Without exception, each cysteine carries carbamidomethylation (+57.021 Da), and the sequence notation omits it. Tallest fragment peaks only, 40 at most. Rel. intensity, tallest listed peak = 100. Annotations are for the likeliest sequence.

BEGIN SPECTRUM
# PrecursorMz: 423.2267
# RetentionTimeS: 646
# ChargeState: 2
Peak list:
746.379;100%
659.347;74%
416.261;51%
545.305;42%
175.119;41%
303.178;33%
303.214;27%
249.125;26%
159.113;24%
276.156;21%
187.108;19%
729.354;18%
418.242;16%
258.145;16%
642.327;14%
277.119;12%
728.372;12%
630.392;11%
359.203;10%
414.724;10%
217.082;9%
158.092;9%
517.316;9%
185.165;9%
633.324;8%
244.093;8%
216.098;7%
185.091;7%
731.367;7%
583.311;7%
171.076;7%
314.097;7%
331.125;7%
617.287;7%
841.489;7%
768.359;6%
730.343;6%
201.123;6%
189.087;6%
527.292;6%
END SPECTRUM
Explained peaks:
- 175.119: y1
- 303.178: y3
- 416.261: y4
- 545.305: y5
- 659.347: y6
- 746.379: y7
- 187.108: b2
- 158.092: y1-NH3
- 527.292: y5-H2O
- 642.327: y6-NH3
- 728.372: y7-H2O
- 729.354: y7-NH3
- 159.113: a2
- 216.098: internal NE-CO
- 244.093: internal NE
- 331.125: internal SNE
Possible identities:
#1 VSNELGAR [0.99]
Mods: none
Molecular formula: C34H60N12O13
Calculated monoisotopic mass: 844.4403 Da
Precursor error: -1.7 ppm
Share of listed intensity explained: 64%
Backbone bonds with an ion: 6 of 7
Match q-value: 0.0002
Measured neutral mass: 844.439 Da

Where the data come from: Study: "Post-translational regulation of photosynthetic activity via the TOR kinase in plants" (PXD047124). The sample under study is from Nicotiana benthamiana. Sample conditions: material: leaf; treatment: biotin labelling; extract: streptavidin enrichment of biotinylated proteins. Digestion was done with trypsin. The measurements used Q Exactive as the mass spectrometer and HCD for fragmentation.